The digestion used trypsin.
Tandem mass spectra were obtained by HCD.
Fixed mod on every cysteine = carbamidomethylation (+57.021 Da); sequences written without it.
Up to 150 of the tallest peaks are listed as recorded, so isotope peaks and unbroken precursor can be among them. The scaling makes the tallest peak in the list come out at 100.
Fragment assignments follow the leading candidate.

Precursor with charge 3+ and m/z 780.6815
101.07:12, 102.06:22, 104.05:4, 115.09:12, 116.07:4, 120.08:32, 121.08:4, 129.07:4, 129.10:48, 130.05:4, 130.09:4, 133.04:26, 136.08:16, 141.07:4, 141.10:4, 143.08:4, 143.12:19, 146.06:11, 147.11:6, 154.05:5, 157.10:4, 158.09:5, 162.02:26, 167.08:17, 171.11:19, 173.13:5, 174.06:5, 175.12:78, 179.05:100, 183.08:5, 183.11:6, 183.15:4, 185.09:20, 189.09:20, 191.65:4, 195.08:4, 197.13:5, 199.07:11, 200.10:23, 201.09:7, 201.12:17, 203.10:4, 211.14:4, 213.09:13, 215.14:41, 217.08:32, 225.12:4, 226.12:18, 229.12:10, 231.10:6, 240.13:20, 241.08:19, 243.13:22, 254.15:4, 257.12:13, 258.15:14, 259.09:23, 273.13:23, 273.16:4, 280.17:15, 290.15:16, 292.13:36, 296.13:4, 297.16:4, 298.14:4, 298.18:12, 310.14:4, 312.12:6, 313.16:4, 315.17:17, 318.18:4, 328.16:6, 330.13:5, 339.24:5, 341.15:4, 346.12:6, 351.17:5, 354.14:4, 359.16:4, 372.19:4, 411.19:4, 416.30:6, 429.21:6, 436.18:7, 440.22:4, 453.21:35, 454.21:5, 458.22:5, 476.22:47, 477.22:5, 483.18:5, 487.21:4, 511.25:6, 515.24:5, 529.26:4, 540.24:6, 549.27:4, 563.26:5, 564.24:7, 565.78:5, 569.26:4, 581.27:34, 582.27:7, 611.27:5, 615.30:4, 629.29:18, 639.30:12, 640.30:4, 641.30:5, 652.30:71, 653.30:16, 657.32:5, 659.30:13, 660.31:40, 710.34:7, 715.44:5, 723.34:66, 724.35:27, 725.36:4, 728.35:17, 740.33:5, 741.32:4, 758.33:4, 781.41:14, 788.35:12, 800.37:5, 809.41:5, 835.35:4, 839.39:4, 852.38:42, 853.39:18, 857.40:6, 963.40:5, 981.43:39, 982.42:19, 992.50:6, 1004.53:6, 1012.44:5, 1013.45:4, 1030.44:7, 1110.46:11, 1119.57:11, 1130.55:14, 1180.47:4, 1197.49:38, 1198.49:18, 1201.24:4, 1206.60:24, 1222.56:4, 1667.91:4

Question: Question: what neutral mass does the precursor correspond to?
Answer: Neutral mass = 3 × (m/z − 1.00728) = 2339.023 Da.

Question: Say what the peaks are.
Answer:
  101.07 Q immonium
  102.06 E immonium
  104.05 M immonium
  136.08 Y immonium
  146.06 a(1)
  158.09 y(1)-17
  174.06 b(1)
  175.12 y(1)
  240.13 internal GIS-18
  257.12 b(4)-17(2+)
  258.15 internal GIS
  273.13 b(2)
  290.15 y(2)
  312.12 internal EEA-18
  315.17 internal GGIS
  330.13 internal EEA
  346.12 internal SEE
  436.18 y(3)-17
  453.21 y(3)
  454.21 y(3) iso1
  458.22 internal KEEA
  487.21 b(9)(2+)
  563.26 y(4)-18
  564.24 y(4)-17
  581.27 y(4)
  582.27 y(4) iso1
  641.30 b(5)-18
  652.30 y(5)
  653.30 y(5) iso1
  659.30 b(5)
  723.34 y(6)
  724.35 y(6) iso1
  741.32 y(14)(2+)
  788.35 b(6)
  835.35 y(7)-17
  852.38 y(7)
  853.39 y(7) iso1
  963.40 y(8)-18
  981.43 y(8)
  982.42 y(8) iso1
  1012.44 b(10)-18
  1013.45 b(10)-18 iso1
  1030.44 b(10)
  1110.46 y(9)
  1180.47 y(10)-17
  1197.49 y(10)
  1198.49 y(10) iso1

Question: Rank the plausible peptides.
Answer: (+42.01)-MVEKEEAGGGISEEEAAQYDR 0.99

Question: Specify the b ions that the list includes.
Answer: b1, b2, b5, b6, b9 and b10.

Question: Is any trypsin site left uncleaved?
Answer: Total missed: 1 (after K4).

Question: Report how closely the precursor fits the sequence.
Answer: Theoretical m/z = 780.6814, thus error = +0.1 ppm.